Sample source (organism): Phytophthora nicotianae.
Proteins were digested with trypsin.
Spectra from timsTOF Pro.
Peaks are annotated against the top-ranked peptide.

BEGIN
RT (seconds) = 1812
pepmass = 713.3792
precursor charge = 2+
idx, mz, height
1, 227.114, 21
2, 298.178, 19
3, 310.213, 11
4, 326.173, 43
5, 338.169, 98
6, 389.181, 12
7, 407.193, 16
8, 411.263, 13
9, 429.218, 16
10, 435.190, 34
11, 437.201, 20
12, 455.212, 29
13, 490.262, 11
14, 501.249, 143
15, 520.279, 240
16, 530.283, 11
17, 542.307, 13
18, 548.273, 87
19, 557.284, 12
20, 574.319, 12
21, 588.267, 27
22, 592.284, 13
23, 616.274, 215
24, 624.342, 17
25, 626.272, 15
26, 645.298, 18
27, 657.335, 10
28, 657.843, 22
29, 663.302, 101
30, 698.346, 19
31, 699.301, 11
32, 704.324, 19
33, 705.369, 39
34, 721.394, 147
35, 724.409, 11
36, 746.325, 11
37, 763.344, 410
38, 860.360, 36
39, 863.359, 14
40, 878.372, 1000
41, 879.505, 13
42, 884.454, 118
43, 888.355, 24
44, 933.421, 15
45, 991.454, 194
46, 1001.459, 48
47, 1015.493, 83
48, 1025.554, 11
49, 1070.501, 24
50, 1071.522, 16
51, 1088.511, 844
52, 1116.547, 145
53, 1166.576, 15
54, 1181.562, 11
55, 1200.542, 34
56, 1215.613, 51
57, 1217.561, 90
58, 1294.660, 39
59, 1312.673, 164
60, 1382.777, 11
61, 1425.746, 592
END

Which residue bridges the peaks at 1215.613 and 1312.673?
The peaks are 97.060 apart, matching proline (P) with residue mass 97.053.

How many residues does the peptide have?
Residues: 12.

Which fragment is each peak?
624.342	y(5)
721.394	y(6) +P
884.454	y(7) +Y
1015.493	y(8) +M
1116.547	y(9) +T
1215.613	y(10) +V
1312.673	y(11) +P
310.213	b(3) +LPV
411.263	b(4) +T
542.307	b(5) +M
705.369	b(6) +Y
1166.576	b(10)
520.279	y(4)-17
1294.660	y(11)-18
1425.746	precursor

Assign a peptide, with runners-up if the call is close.
LPVTMYPSNYIK [near certain]

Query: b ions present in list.
b3, b4, b5, b6 and b10.